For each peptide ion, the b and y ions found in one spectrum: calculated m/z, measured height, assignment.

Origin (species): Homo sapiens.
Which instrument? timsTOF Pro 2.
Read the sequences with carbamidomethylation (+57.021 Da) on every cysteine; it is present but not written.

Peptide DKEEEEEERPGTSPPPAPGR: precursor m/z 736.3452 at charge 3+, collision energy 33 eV
982.453; 100.00 y18++
659.847; 77.88 y13++
724.368; 70.65 y14++
594.336; 70.21 y6
595.325; 64.89 y12++
936.490; 57.23 y10
502.214; 51.46 b4
889.342; 37.99 b7
1033.542; 37.99 y11
917.932; 22.12 y17++

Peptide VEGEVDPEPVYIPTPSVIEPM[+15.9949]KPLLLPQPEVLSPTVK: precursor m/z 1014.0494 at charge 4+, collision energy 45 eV
531.314; 100.00 y5
1002.084; 91.26 y18++
597.840; 81.98 y11++
485.284; 71.63 y9++
855.373; 70.61 b8
743.466; 70.12 y7
1363.774; 69.58 y25++
629.278; 64.94 b6
969.562; 60.30 y9
1214.558; 58.25 b11
1194.673; 54.64 y11
415.182; 50.54 b4
444.282; 45.87 y4
872.509; 44.85 y8
1327.642; 44.85 b12
1051.494; 35.06 b10

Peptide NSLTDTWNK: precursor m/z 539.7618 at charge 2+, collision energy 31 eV
764.357; 100.00 y6
663.310; 78.42 y5
877.441; 63.53 y7
261.156; 58.45 y2
548.283; 47.46 y4
447.235; 47.07 y3
315.166; 41.58 b3
416.214; 39.60 b4
531.241; 36.47 b5
964.473; 32.54 y8

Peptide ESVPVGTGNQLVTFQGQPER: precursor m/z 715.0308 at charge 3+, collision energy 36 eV
401.214; 100.00 y3
737.376; 65.09 y13++
969.464; 64.65 b10
962.469; 63.33 y8
914.471; 58.06 y17++
316.150; 55.91 b3
861.421; 52.39 y7
1061.537; 48.90 y9
714.353; 42.80 y6
1174.621; 35.38 y10
586.294; 25.76 y5

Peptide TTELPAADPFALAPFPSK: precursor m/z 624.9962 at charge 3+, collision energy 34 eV
478.266; 100.00 y4
537.803; 92.38 y10++
830.477; 91.85 y8
575.319; 84.23 y5
613.319; 83.69 b6
977.545; 75.00 y9
714.880; 73.39 y14++
666.353; 59.23 y13++
331.198; 57.62 y3
684.356; 53.81 b7
886.467; 51.61 y17++
759.440; 48.90 y7
1114.542; 48.90 b11
799.383; 46.73 b8
1074.598; 45.12 y10
646.356; 44.56 y6
896.436; 39.14 b9

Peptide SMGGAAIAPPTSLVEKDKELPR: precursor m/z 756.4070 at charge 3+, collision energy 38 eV
804.951; 100.00 y14++
840.470; 62.99 y15++
475.197; 57.28 b6
707.899; 41.72 y12++
642.393; 38.45 y5
756.371; 36.82 b9
755.900; 30.66 b16++
996.560; 30.27 y19++
1414.790; 29.86 y12
756.425; 29.25 y13++
1226.710; 28.64 y10
385.256; 27.61 y3
932.531; 27.00 y17++
968.049; 26.39 y18++
1025.071; 25.37 y20++
404.160; 24.95 b5
588.281; 24.54 b7
1014.558; 24.54 y8
885.515; 24.13 y7
514.298; 23.93 y4
657.375; 23.11 y11++
757.420; 21.68 y6
659.318; 15.54 b8
1113.626; 14.11 y9
897.012; 13.29 y16++

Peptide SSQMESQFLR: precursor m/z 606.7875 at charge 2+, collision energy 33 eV
650.362; 100.00 y5
779.405; 47.68 y6
434.170; 27.15 b4
435.271; 26.27 y3
1038.504; 24.06 y8
563.330; 21.85 y4
778.304; 21.63 b7
1038.456; 20.09 b9
910.445; 10.16 y7

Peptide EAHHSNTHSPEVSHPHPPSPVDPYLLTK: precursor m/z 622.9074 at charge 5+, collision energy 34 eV
734.445; 100.00 y6
637.392; 53.71 y5
361.245; 50.73 y3
338.146; 46.70 b3
474.329; 38.21 y4
367.726; 37.79 y6++
475.205; 37.57 b4
775.840; 36.72 b14++
319.200; 36.08 y5++
457.697; 33.96 b8++
663.795; 32.69 b12++
562.237; 31.64 b5
248.160; 31.01 y2
663.869; 28.88 y12++
849.454; 28.44 y15++
676.280; 28.03 b6
707.311; 28.03 b13++
614.260; 24.41 b11++
892.896; 24.41 b16++
942.504; 20.17 y17++
501.213; 19.96 b9++
1045.593; 18.69 y9
849.472; 18.47 y7
1132.625; 18.26 y10
948.540; 14.86 y8
1001.418; 12.52 b9
523.300; 11.89 y9++
777.327; 6.37 b7
425.239; 4.67 y7++

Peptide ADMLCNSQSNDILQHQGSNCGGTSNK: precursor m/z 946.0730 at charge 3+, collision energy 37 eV
591.227; 100.00 b5
1194.492; 94.34 b22++
506.257; 72.17 y5
915.413; 69.34 y17++
744.336; 67.43 y14++
958.929; 62.26 y18++
449.235; 61.33 y4
1123.496; 53.32 y21++
1236.462; 46.70 b11
924.384; 41.99 y9
1260.053; 41.50 y23++
920.360; 38.67 b8
1203.511; 37.74 y22++
563.278; 34.91 y6
318.112; 13.68 b3
431.196; 11.32 b4

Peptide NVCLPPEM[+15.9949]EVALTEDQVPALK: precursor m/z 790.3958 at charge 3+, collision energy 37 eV
941.977; 100.00 y17++
642.364; 99.37 y12++
428.287; 96.34 y4
1000.531; 85.89 y9
1078.534; 81.01 y19++
214.119; 77.29 b2
1086.459; 75.44 b9
899.483; 73.63 y8
527.355; 72.41 y5
1184.652; 65.62 y11
374.149; 61.96 b3
957.417; 61.33 b8
487.233; 60.74 b4
557.311; 58.89 y10++
260.197; 57.67 y2
1256.565; 57.67 b11
1369.649; 55.81 b12
810.381; 54.00 b7
1113.615; 46.63 y10
655.414; 44.17 y6
1185.528; 42.33 b10
770.441; 34.96 y7

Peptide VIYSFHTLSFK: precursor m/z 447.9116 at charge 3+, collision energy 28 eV
381.213; 100.00 y3
595.345; 81.05 y5
879.472; 78.76 y7
732.404; 77.59 y6
621.830; 76.42 y10++
565.287; 74.71 y9++
494.297; 74.12 y4
294.181; 60.35 y2
966.504; 55.18 y8
481.261; 44.26 b8++
1129.568; 39.65 y9
483.756; 29.88 y8++